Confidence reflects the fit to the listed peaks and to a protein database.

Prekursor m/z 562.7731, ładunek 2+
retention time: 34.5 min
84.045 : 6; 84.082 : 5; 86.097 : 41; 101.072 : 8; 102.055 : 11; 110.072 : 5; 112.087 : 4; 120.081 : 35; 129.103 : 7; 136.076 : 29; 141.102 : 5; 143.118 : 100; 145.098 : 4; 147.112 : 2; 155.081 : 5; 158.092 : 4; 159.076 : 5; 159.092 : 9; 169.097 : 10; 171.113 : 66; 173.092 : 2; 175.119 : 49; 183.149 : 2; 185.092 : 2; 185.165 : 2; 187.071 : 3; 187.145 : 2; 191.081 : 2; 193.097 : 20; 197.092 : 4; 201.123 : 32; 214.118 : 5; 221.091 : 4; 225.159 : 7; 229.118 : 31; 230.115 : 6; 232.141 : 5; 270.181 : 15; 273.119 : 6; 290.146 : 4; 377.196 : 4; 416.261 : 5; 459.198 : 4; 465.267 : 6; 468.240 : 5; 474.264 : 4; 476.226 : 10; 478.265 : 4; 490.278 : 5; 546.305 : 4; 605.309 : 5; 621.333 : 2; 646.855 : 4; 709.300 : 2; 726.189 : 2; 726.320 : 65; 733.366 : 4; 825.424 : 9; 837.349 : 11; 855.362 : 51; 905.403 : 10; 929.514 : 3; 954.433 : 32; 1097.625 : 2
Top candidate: GIVEYSWDR
Est. probability: 99%
Elemental formula: C51H73N13O16 | Precursor mass error: +1.6 ppm | Intensity explained: 71% | Source protein: Xaa-pro dipeptidyl-peptidase (CCNA_02237, A0A0H3CBJ5) | Species: Caulobacter vibrioides | Neutral mass: 1123.532 Da | Order not fixed by the main ion series: G1-I2, Y5-S6
Peak identities: imm(E-H2O) (84.045), imm(L/I) (86.097), imm(E) (102.055), imm(R-NH3) (112.087), imm(Y) (136.076), a2 (143.118), y1-NH3 (158.092), imm(W) (159.092), b2 (171.113), y1 (175.119), VE-CO internal (201.123), VE internal (229.118), b3 (270.181), y2-NH3 (273.119), y2 (290.146), y3-NH3 (459.198), y3 (476.226), y5-NH3 (709.300), y5 (726.320), y6-H2O (837.349), y6 (855.362), y7 (954.433)

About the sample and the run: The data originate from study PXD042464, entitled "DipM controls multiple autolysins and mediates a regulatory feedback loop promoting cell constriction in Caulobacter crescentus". The sample was sourced from Caulobacter vibrioides. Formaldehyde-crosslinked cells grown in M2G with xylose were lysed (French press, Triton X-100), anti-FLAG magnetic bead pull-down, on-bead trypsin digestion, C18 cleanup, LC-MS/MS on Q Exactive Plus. Conditions of this sample: strain: NA1000 derivative; material: cells; extract: anti-FLAG co-immunoprecipitation after formaldehyde crosslinking. Protein digestion was performed with trypsin. Instrument used: Q Exactive Plus. Fragmentation used: HCD.